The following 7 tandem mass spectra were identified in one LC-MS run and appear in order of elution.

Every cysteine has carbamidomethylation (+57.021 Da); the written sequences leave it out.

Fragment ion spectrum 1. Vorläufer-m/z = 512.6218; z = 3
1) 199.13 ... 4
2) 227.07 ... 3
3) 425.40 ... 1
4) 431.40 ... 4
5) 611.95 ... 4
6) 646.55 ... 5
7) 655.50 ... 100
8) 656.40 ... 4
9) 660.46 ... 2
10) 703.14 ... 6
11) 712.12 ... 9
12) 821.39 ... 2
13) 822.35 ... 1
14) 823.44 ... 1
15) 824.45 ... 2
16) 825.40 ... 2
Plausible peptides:
- ILSGGVDSNALHKPK [0.90]
Molecular formula: C67H114N20O21
Share of listed intensity explained: 78%
Bond coverage: 3 of 14
Residues whose order the peaks leave open: G4-K15
What each peak is:
a2 199.13
y12 2+ 611.95
y13 2+ 655.50
y14 2+ 712.12

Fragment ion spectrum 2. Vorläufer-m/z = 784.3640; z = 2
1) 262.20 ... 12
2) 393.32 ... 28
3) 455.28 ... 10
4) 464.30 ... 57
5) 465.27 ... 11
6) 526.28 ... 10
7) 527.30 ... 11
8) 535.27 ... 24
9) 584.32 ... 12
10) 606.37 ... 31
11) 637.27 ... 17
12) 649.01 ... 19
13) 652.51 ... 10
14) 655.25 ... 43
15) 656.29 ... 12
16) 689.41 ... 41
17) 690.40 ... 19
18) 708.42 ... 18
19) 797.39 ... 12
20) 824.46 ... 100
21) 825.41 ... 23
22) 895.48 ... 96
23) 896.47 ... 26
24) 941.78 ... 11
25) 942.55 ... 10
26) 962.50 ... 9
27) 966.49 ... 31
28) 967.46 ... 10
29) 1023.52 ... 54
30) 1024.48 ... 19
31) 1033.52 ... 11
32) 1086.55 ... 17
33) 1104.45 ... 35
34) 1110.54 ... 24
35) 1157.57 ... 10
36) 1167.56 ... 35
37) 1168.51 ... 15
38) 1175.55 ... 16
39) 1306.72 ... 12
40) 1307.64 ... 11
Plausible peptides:
- TVAEGSGAAAM[Oxidation]AAAMSR [0.99]
Molecular formula: C61H106N20O24S2
Share of listed intensity explained: 85%
Bond coverage: 12 of 16
Residues whose order the peaks leave open: T1-A3, A10-M11, S16-R17
What each peak is:
y2 262.20
y3 393.32
y4 464.30
y4 isotope 465.27
b6-H2O 527.30
y5 535.27
b7-H2O 584.32
y6 606.37
y14 2+ 649.01
b8-H2O 655.25
b8-H2O isotope 656.29
b10-H2O 797.39
y8 824.46
y8 isotope 825.41
y9 895.48
y9 isotope 896.47
b11 962.50
y10 966.49
y10 isotope 967.46
y11 1023.52
y11 isotope 1024.48
b12 1033.52
b13-H2O 1086.55
b13 1104.45
y12 1110.54
b14-H2O 1157.57
y13 1167.56
y13 isotope 1168.51
b14 1175.55
b15 1306.72
b15 isotope 1307.64

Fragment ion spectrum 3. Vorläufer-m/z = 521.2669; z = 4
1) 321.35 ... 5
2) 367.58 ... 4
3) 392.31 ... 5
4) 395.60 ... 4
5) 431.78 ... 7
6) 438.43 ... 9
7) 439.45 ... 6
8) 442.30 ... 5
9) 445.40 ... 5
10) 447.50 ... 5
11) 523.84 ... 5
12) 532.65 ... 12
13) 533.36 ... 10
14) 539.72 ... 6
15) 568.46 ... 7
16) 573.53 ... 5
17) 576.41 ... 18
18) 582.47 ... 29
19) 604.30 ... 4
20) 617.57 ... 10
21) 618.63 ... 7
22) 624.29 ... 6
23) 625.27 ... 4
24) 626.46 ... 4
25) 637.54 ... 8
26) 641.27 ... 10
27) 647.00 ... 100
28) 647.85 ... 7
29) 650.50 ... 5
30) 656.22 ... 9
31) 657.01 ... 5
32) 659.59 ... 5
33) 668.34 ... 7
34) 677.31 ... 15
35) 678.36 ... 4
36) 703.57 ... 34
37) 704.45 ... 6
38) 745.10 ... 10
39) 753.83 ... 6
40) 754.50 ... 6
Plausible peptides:
- VDHDRVGDLGVELTSPSGTK [0.90]
Molecular formula: C87H144N26O33
Share of listed intensity explained: 54%
Bond coverage: 6 of 19
Residues whose order the peaks leave open: V1-G10, S15-P16, S17-K20
What each peak is:
y4 392.31
b10 2+ 532.65
y6 576.41
b11 2+ 582.47
b12 2+ 647.00
y7 677.31
y7 isotope 678.36
b13 2+ 703.57
b14-H2O 2+ 745.10

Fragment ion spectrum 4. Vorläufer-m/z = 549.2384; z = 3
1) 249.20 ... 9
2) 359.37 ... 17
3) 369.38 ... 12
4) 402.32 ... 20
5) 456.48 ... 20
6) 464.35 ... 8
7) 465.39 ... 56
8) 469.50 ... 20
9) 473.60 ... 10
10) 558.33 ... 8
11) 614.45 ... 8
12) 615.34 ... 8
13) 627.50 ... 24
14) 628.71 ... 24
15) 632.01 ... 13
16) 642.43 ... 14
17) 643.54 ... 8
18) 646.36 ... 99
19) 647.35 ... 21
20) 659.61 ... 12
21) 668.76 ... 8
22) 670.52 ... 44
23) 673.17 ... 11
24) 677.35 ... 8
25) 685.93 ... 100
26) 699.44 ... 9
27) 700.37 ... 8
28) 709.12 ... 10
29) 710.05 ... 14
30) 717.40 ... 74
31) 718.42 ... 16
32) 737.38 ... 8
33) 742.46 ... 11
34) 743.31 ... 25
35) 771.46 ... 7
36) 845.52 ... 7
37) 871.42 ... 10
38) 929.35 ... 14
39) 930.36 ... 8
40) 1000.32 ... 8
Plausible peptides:
- NDNHDFWADENLR [0.99]
Molecular formula: C70H96N22O25
Share of listed intensity explained: 46%
Bond coverage: 6 of 12
Residues whose order the peaks leave open: N1-D2, N3-F6, N11-R13
What each peak is:
y6 2+ 359.37
y3 402.32
b7 2+ 465.39
b9 2+ 558.33
y5 646.36
y5 isotope 647.35
y11 2+ 709.12
y6 717.40
y6 isotope 718.42
b6 743.31
b7 929.35
b7 isotope 930.36
b8 1000.32

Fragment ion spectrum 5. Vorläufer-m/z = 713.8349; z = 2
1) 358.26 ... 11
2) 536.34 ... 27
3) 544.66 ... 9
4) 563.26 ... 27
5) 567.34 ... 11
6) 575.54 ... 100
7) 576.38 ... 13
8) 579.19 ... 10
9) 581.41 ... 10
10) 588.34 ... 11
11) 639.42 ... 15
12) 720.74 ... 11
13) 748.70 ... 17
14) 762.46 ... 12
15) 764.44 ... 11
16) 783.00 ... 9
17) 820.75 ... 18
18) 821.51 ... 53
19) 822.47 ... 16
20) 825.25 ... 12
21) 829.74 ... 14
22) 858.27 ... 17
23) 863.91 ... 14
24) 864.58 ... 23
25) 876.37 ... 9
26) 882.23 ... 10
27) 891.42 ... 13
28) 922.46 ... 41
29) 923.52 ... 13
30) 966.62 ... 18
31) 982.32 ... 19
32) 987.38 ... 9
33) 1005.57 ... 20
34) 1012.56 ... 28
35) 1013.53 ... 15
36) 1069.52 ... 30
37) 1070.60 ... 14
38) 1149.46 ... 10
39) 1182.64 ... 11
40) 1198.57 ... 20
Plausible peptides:
- MPEM[Oxidation]TGVEFLEK [0.95]
Molecular formula: C62H99N13O21S2
Share of listed intensity explained: 35%
Bond coverage: 7 of 11
Residues whose order the peaks leave open: M1-P2, F9-K12
What each peak is:
b3 358.26
y4 536.34
b7 762.46
y6 764.44
y7 821.51
y7 isotope 822.47
b8 891.42
y8 922.46
y8 isotope 923.52
y9 1069.52
y9 isotope 1070.60
y10 1198.57

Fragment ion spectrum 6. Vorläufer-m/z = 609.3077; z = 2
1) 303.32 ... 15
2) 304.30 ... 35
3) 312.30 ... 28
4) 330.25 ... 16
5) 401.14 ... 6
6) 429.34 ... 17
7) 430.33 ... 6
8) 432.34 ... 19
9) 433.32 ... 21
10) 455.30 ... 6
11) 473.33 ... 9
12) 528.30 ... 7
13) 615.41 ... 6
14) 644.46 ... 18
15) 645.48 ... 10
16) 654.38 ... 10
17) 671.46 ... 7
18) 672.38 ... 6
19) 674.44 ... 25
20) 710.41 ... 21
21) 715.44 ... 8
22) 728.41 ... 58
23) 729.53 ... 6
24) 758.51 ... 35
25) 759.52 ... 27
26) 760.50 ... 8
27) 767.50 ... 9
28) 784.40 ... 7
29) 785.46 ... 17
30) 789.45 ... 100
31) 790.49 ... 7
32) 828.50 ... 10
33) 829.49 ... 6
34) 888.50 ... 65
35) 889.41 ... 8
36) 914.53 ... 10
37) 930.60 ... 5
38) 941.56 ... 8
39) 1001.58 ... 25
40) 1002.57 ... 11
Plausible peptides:
- DTIVDALGEER [0.99]
Molecular formula: C50H84N14O21
Share of listed intensity explained: 70%
Bond coverage: 8 of 10
Residues whose order the peaks leave open: D1-T2, E10-R11
What each peak is:
y2 304.30
b3-H2O 312.30
b3 330.25
b4 429.34
b4 isotope 430.33
y3 433.32
y4-NH3 473.33
b6 615.41
y6 674.44
b7-H2O 710.41
b7 728.41
b7 isotope 729.53
b8-H2O 767.50
b8 785.46
y7 789.45
y7 isotope 790.49
y8 888.50
y8 isotope 889.41
b9 914.53
y9 1001.58
y9 isotope 1002.57

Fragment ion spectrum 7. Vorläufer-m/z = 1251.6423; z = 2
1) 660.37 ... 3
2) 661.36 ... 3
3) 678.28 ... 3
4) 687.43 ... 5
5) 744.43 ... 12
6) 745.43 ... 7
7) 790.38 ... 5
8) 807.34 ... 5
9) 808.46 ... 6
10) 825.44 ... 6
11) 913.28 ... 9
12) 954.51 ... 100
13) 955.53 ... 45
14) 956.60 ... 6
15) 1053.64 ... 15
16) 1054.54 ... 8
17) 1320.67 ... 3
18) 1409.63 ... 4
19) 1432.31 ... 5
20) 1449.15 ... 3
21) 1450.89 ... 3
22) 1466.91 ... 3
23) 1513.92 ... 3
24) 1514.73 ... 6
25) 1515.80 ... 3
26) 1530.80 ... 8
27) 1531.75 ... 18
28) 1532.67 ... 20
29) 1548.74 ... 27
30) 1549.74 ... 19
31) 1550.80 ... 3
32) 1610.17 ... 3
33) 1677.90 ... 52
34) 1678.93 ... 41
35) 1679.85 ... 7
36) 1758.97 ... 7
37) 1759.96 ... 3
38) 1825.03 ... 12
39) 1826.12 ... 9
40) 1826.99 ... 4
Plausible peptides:
- TYNWLFPNGNLEVPIGPAWTGR [0.90]
Molecular formula: C118H168N30O31
Share of listed intensity explained: 89%
Bond coverage: 8 of 21
Residues whose order the peaks leave open: T1-L5, P7-N8, G9-L11, P14-I15, P17-R22
What each peak is:
b5-H2O 660.37
b5-NH3 661.36
b5 678.28
y6 687.43
y7 744.43
y7 isotope 745.43
b6-H2O 807.34
b6-NH3 808.46
b6 825.44
y17 2+ 913.28
y9 954.51
y9 isotope 955.53
y10 1053.64
y10 isotope 1054.54
b11 1320.67
y14 1466.91
b13-H2O 1530.80
b13-NH3 1531.75
b13-NH3 isotope 1532.67
b13 1548.74
b13 isotope 1549.74
y16 1677.90
y16 isotope 1678.93
b15 1758.97
b15 isotope 1759.96
y17 1825.03
y17 isotope 1826.12

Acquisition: Sample conditions: organism: Bdellovibrio bacteriovorus; material: cells; extract: sucrose gradient top fraction (soluble cytosolic proteins); method: LTQ Orbitrap Velos, CID, 120 min stepped gradient. The digest was prepared with trypsin. The experiment used CID for fragmentation. The fragment scans are low resolution (about ±0.5 m/z).